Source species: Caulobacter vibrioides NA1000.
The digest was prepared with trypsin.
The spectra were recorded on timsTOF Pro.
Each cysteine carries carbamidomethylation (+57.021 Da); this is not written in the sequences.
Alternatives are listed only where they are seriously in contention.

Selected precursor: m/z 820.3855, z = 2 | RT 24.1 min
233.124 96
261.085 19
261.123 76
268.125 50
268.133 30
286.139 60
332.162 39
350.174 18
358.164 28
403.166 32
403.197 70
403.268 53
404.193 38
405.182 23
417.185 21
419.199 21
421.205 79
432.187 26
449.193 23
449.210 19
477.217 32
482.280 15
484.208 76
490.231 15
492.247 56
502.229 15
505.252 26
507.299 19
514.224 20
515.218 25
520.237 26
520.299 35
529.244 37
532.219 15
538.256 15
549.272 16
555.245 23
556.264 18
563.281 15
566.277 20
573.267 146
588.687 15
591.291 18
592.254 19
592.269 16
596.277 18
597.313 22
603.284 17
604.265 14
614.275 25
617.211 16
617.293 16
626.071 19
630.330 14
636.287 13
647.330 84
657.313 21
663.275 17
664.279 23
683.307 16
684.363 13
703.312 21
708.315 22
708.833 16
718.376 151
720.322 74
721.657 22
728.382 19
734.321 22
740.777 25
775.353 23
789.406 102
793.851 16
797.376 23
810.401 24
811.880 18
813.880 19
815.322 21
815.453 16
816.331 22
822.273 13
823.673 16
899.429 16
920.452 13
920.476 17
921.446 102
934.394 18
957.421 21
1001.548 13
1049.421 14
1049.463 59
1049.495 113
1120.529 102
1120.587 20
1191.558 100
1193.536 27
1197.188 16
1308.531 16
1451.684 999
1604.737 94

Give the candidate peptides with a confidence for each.
STPYAAQ[Deamidated]MAAEDAGKK
Confidence in the match: confident

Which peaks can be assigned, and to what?
261.123 int PY | 268.133 b3-H2O | 286.139 b3 | 332.162 int PYA | 403.166 int AAQ[Deamidated]M | 403.197 int PYAA | 403.268 y4 | 421.205 a4 | 449.210 b4 | 492.247 a5 | 502.229 b5-H2O | 520.237 b5 | 573.267 b6-H2O | 596.277 y12 2+ | 647.330 y6 | 663.275 int PYAAQ[Deamidated]M | 718.376 y7 | 720.322 b7 | 789.406 y8 | 811.880 precursor-NH3 2+ | 920.452 y9 | 1049.495 y10 | 1120.529 y11 | 1191.558 y12 | 1308.531 b13 | 1451.684 y14

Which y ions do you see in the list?
y4, y6, y7, y8, y9, y10, y11, y12 and y14.

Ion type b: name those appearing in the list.
b3, b4, b5, b7 and b13.

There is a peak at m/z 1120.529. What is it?
Identity of m/z 1120.529: y11 - the last 11 residues (AQMAAEDAGKK), charge 1+.